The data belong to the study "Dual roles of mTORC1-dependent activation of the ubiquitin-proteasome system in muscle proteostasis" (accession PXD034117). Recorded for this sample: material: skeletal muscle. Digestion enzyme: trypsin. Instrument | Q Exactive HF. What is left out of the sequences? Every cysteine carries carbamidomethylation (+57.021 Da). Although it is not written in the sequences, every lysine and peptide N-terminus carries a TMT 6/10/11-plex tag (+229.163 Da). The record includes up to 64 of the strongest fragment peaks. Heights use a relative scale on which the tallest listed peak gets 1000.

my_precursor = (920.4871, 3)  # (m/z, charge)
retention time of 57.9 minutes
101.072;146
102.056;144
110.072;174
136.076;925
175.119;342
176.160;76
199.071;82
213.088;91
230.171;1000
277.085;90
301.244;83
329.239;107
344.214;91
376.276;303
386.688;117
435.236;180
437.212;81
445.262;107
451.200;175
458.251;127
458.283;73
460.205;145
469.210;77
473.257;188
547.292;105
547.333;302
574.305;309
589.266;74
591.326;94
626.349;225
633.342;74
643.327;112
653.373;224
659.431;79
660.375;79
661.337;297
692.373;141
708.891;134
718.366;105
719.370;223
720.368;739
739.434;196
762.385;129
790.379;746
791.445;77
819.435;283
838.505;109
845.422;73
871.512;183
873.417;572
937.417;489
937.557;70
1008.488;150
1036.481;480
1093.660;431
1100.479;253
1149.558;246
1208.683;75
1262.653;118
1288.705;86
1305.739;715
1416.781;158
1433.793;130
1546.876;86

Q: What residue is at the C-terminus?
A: R (arginine).

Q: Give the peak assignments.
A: 230.171 tag ion; 136.076 imm Y; 790.379 b6; 1305.739 y9; 873.417 b7-64; 937.417 b7; 1036.481 b8-64; 1093.660 y7; 175.119 y1; 574.305 b4; 547.333 y7^2; 661.337 b5; 1100.479 b8; 1149.558 b9-64; 653.373 y9^2; 473.257 b3; 871.512 internal PDTSIK; 435.236 y3; 1416.781 y10-17; 101.072 imm Q; 102.056 imm E; 708.891 y10-17^2; 1433.793 y10; 762.385 a6; 1262.653 b10-64; 643.327 b5-18; 445.262 a3; 213.088 internal PD; 344.214 b2; 277.085 internal EM[+15.9949]; 1288.705 y9-17; 1546.876 y11; 659.431 internal TSIK; 1208.683 y8; 633.342 a5

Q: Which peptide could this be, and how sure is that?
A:
* GGETSEM[+15.9949]YLIQPDTSIKPYR (99%)

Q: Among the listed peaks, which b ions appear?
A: b2, b3, b4, b5, b6, b7 and b8.

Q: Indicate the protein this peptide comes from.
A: Fibrinogen beta chain (Fgb, Q8K0E8), residues 238 to 257.

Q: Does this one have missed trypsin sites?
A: No, none.